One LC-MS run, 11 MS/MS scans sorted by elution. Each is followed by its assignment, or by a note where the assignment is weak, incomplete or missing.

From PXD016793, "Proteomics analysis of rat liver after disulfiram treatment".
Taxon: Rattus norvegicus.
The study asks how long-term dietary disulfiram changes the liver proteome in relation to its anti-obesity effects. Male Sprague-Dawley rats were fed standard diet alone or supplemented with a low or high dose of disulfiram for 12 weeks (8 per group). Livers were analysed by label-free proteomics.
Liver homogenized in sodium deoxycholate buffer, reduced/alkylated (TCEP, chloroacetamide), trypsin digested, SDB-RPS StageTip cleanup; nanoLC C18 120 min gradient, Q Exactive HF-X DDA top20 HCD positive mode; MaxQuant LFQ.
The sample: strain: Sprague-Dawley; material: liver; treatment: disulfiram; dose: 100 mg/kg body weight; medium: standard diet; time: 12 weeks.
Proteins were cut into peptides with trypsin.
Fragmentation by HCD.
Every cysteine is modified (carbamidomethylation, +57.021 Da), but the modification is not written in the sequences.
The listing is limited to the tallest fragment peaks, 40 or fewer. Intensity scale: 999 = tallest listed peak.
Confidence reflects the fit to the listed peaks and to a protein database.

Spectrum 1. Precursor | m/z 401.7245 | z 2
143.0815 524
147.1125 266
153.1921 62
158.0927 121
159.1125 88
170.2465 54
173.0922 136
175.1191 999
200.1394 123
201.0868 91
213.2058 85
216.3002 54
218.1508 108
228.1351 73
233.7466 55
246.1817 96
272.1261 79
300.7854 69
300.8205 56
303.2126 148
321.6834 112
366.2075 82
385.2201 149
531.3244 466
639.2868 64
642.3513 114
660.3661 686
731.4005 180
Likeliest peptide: AAEEVKR [75%] / something else [25%]
Neutral mass: 801.434 Da
Fragment assignments: b(2) (143.0815), y(1)-NH3 (158.0927), int AE-CO (173.0922), y(1) (175.1191), int AE (201.0868), b(3) (272.1261), y(2) (303.2126), y(5)-H2O^2 (321.6834), y(6)^2 (366.2075), y(4) (531.3244), y(5)-H2O (642.3513), y(5) (660.3661), y(6) (731.4005)

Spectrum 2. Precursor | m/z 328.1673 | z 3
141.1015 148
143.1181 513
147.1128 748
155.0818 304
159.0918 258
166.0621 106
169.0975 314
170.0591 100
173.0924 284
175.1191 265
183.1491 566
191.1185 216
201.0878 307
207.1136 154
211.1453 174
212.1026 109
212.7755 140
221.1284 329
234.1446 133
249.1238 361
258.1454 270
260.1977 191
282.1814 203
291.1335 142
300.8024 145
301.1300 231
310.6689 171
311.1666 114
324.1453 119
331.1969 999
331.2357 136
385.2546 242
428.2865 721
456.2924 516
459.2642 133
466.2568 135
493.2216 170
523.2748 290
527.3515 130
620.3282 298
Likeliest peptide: GSFAPGHGPR [70%] / something else [30%]
Neutral mass: 981.480 Da
Fragment assignments: y(1) (175.1191), y(6)^2 (310.6689), y(4) (466.2568), y(5) (523.2748), y(6) (620.3282)

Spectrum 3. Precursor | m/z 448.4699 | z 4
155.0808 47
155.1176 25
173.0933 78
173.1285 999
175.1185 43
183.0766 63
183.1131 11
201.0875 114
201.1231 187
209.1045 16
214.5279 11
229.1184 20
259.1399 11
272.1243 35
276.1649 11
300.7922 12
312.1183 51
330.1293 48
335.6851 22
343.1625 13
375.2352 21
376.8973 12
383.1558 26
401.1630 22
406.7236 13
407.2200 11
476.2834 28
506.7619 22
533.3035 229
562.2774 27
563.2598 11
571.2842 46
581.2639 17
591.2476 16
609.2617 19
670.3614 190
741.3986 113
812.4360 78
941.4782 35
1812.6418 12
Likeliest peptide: no peptide assigned
Neutral mass: 1789.850 Da

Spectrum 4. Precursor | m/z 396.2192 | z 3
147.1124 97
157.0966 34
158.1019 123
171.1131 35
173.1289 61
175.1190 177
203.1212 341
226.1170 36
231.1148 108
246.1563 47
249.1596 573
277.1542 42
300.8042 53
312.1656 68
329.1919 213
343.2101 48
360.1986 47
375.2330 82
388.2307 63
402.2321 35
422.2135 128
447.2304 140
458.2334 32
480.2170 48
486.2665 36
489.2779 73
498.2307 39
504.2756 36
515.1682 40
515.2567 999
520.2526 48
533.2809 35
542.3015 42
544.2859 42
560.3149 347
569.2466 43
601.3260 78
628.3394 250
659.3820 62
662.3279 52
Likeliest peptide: no peptide assigned
Neutral mass: 1185.636 Da

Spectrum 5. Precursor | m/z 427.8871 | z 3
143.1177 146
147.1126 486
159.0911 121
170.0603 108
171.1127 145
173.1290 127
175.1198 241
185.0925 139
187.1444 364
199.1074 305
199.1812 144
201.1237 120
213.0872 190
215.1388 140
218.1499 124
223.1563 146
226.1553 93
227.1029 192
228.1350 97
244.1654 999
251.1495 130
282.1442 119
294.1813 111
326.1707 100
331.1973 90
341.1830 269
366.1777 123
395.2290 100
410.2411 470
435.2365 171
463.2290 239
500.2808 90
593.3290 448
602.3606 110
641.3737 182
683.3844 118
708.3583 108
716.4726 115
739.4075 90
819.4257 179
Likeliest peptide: RQCGPHVSAAAK [40%] / something else [60%]
Neutral mass: 1280.639 Da
Fragment assignments: y(1) (147.1126), y(2)-NH3 (201.1237), y(2) (218.1499), y(7) (683.3844)

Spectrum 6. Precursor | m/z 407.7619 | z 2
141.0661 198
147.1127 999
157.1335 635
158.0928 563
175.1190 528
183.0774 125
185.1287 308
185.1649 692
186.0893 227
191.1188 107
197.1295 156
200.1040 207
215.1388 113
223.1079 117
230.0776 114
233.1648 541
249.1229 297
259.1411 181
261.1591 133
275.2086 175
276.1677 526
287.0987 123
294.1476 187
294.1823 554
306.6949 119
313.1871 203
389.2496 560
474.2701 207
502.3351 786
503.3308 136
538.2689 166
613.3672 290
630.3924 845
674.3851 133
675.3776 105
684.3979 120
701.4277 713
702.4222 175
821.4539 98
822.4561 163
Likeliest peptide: LAQLITR [50%] / LAQIITR [50%]
Neutral mass: 813.509 Da
Fragment assignments, assuming the first: a(2) (157.1335), y(1)-NH3 (158.0928), y(1) (175.1190), b(2) (185.1287), int IT-H2O (197.1295), int AQ (200.1040), int IT (215.1388), y(2)-NH3 (259.1411), y(2) (276.1677), y(5)-H2O^2 (306.6949), b(3) (313.1871), y(3) (389.2496), y(4) (502.3351), y(5)-NH3 (613.3672), y(5) (630.3924), y(6)-NH3 (684.3979), y(6) (701.4277)

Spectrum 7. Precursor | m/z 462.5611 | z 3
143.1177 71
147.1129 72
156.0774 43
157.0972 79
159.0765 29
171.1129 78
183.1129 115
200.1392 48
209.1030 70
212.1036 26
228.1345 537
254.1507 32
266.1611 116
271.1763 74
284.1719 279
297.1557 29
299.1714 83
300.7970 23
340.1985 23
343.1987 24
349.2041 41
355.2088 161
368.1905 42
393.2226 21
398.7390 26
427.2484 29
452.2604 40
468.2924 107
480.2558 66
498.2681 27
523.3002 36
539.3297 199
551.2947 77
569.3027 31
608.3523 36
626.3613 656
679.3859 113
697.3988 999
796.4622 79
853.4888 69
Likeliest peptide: INSLMDEDIAHK [75%] / something else [25%]
Neutral mass: 1384.661 Da
Fragment assignments: y(1) (147.1129), a(2) (200.1392), b(2) (228.1345), y(2)-H2O (266.1611), y(2) (284.1719), b(3)-H2O (297.1557), y(3) (355.2088), y(4) (468.2924)

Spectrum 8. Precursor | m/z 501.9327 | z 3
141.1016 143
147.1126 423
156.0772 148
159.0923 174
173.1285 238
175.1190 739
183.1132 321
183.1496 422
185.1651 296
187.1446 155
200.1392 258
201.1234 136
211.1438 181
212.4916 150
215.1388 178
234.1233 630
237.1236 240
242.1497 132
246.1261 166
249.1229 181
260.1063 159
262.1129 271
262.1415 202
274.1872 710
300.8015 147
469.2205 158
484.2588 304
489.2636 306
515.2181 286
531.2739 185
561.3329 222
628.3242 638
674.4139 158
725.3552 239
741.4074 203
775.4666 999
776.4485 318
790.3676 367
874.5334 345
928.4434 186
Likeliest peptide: unassigned
Neutral mass: 1502.776 Da

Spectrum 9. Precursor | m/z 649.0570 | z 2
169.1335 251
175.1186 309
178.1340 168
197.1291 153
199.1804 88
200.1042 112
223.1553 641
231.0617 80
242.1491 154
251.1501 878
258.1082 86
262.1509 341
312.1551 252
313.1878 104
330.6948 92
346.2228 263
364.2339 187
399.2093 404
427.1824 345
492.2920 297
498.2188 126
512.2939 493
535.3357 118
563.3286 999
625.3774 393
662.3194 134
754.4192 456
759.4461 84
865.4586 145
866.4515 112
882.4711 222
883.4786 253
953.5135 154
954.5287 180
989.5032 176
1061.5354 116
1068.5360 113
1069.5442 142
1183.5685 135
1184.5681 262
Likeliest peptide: not identified
Neutral mass: 1296.099 Da
Seems to contain ions of: HLLQAPVDDAQEILHSR (3+, m/z 648.01): y(1) (175.1186), b(2) (251.1501), y(2) (262.1509), b(3) (364.2339), y(3) (399.2093), b(4) (492.2920), y(4) (512.2939), b(5) (563.3286), y(5) (625.3774), y(6) (754.4192), b(7) (759.4461), y(8) (953.5135), b(9) (989.5032), y(9) (1068.5360), y(10) (1183.5685)

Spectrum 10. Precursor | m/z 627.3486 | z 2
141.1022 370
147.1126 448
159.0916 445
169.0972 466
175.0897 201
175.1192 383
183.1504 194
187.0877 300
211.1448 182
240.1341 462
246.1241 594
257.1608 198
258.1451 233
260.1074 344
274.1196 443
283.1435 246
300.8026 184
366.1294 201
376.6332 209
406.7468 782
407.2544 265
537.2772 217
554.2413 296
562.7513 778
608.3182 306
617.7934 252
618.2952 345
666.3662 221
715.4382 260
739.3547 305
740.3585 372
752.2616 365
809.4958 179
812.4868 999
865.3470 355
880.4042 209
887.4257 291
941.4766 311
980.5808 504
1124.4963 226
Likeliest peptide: SWPAPPLVSATK [70%] / something else [30%]
Neutral mass: 1252.683 Da
Fragment assignments: y(1) (147.1126), imm. W (159.0916), int VSA-H2O (240.1341), a(2) (246.1241), int VSA (258.1451), b(2) (274.1196), y(8)^2 (406.7468), b(6)-H2O (618.2952), y(7) (715.4382), y(8) (812.4868), y(10) (980.5808)
Probable co-eluting peptide: SDYFMAFSAGR (2+, m/z 626.28): y(1) (175.1192), b(3) (366.1294), y(5) (537.2772), y(6) (608.3182), y(7) (739.3547)

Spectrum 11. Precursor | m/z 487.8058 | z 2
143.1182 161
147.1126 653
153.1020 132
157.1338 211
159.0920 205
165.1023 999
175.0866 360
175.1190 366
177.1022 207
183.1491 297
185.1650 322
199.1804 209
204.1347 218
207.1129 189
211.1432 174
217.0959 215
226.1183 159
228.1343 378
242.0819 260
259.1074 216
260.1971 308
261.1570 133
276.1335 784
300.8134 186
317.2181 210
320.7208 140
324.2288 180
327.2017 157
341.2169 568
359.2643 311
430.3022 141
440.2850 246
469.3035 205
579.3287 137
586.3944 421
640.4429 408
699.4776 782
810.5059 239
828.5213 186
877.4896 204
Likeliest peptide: FQIVQVLK [80%] / something else [20%]
Neutral mass: 973.597 Da
Fragment assignments: y(1) (147.1126), b(2)-NH3 (259.1074), y(2) (260.1971), b(2) (276.1335), int VQV (327.2017), int QIV (341.2169), y(3) (359.2643), int IVQV (440.2850), y(5) (586.3944), y(6) (699.4776), y(7)-NH3 (810.5059)